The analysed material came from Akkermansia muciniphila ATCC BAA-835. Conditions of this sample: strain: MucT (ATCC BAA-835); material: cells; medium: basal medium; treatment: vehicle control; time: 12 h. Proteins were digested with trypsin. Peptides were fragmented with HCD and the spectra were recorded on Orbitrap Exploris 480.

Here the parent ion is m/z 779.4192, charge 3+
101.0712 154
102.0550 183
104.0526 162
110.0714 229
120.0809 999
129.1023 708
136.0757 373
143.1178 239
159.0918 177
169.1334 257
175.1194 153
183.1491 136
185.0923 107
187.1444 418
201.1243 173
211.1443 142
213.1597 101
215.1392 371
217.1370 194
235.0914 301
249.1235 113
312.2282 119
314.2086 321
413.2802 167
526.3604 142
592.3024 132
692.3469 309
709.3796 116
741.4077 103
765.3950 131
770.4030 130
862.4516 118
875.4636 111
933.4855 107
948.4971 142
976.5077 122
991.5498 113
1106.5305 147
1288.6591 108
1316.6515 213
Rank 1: TIVVLLPDTGDRYLSTPLFTD
Chance of being right: 0.90
Close rivals: none found
Mods: none
Chemical formula: C107H170N24O34
Explained intensity: 40%
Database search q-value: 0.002
Protein match: Cysteine synthase (Amuc_2014, B2UP53)
Observed mass: 2335.236 Da
Residues whose order the peaks leave open: T1-I2, L6-T16, P17-F19, T20-D21
Fragment assignments:
101.0712 154 ?
102.0550 183 ?
104.0526 162 ?
110.0714 229 ?
120.0809 999 immonium F
129.1023 708 ?
136.0757 373 immonium Y
143.1178 239 ?
159.0918 177 ?
169.1334 257 ?
175.1194 153 ?
183.1491 136 ?
185.0923 107 ?
187.1444 418 a2
201.1243 173 ?
211.1443 142 ?
213.1597 101 ?
215.1392 371 b2
217.1370 194 ?
235.0914 301 y2
249.1235 113 ?
312.2282 119 int IVV
314.2086 321 b3
413.2802 167 b4
526.3604 142 b5
592.3024 132 y5
692.3469 309 ?
709.3796 116 ?
741.4077 103 ?
765.3950 131 ?
770.4030 130 ?
862.4516 118 ?
875.4636 111 y8-H2O
933.4855 107 ?
948.4971 142 ?
976.5077 122 ?
991.5498 113 ?
1106.5305 147 ?
1288.6591 108 ?
1316.6515 213 ?